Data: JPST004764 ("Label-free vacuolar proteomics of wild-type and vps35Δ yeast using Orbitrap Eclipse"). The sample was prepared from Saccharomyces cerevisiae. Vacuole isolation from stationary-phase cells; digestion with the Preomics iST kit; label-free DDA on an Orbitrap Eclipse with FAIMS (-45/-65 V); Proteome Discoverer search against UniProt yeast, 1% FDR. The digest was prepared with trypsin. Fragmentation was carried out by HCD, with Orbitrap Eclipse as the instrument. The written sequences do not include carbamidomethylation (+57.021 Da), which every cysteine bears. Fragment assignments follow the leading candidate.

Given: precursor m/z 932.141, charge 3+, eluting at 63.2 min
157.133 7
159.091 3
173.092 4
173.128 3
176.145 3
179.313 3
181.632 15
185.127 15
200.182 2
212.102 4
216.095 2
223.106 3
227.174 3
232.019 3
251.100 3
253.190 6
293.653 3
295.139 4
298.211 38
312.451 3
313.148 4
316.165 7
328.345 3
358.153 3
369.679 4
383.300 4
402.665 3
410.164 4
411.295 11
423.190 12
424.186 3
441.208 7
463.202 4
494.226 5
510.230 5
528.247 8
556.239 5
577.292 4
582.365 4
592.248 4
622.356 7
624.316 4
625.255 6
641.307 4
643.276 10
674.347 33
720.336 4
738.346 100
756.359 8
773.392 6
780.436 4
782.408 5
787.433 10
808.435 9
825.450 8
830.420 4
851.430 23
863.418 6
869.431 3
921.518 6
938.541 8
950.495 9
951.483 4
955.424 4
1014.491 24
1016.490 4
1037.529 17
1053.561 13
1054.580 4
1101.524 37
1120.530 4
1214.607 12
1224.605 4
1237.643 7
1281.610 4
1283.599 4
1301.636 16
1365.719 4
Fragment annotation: 423.190 -> y3 +M(ox)EK; 494.226 -> y4 +A; 738.346 -> y6 +PF; 369.679 -> y6++; 851.430 -> y7 +L; 1014.491 -> y8 +Y; 1101.524 -> y9 +S; 1214.607 -> y10 +L; 1301.636 -> y11 +S; 185.127 -> b2 +AL; 298.211 -> b3 +L; 411.295 -> b4 +I; 582.365 -> b6 +GN; 825.450 -> b8 +GW; 938.541 -> b9 +I; 1053.561 -> b10 +D; 1365.719 -> b13 +PNT; 577.292 -> y5-CH4SO; 674.347 -> y6-CH4SO; 720.336 -> y6-H2O; 787.433 -> y7-CH4SO; 950.495 -> y8-CH4SO; 1037.529 -> y9-CH4SO; 1237.643 -> y11-CH4SO; 622.356 -> b7-NH3; 808.435 -> b8-NH3; 921.518 -> b9-NH3; 157.133 -> a2; 383.300 -> a4; 212.102 -> int PN; 216.095 -> int NT; 223.106 -> int SY-CO; 227.174 -> int LL; 251.100 -> int SY; 295.139 -> int PNT-H2O; 313.148 -> int PNT; 316.165 -> int PFA; 441.208 -> int PNTQ; 463.202 -> int PFAM(ox); 159.091 -> imm W
Sequence: ALLIGNGWIDPNTQSLSYLPFAM(ox)EK
Estimated confidence: high
Modifications: oxidation on M23; Molecular formula: C128H196N30O38S; Calculated mass: 2793.4048 Da; Explained intensity: 74%; Bond coverage: 16 of 24; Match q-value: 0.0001; Source protein: Pheromone-processing carboxypeptidase KEX1 (KEX1, P09620); Position in protein: 229-253; Organism: Saccharomyces cerevisiae; Neutral mass: 2793.401 Da; Residues the ladder does not order: A1-L2, G5-N6, G7-W8, P11-T13, P20-F21, M23-K25